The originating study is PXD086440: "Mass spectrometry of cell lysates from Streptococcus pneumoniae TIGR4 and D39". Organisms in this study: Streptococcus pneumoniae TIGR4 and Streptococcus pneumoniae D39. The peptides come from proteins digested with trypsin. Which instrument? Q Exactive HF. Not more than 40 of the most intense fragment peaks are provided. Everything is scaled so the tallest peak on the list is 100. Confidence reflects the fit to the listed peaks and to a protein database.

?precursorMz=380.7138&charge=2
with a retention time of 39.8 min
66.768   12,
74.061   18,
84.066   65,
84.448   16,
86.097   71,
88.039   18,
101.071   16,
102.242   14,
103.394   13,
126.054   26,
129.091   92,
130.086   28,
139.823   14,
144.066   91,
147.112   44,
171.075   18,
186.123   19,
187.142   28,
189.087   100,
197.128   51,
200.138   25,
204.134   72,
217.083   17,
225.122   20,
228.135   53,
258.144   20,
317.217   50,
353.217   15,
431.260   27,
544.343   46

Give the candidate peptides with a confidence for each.
DTLNLGK
How sure: 99%

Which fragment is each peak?
74.061 -> imm(T) | 86.097 -> imm(L/I) | 88.039 -> a1 | 130.086 -> y1-NH3 | 147.112 -> y1 | 186.123 -> y2-H2O | 189.087 -> a2 | 200.138 -> internal LN-CO | 204.134 -> y2 | 217.083 -> b2 | 228.135 -> internal LN | 317.217 -> y3 | 431.260 -> y4 | 544.343 -> y5

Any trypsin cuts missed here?
No missed sites.

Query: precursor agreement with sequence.
Calculation gives m/z 380.7136, hence an error of +0.5 ppm.

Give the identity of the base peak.
m/z 189.087, ion a2, the first 2 residues (DT), charge 1+, minus CO.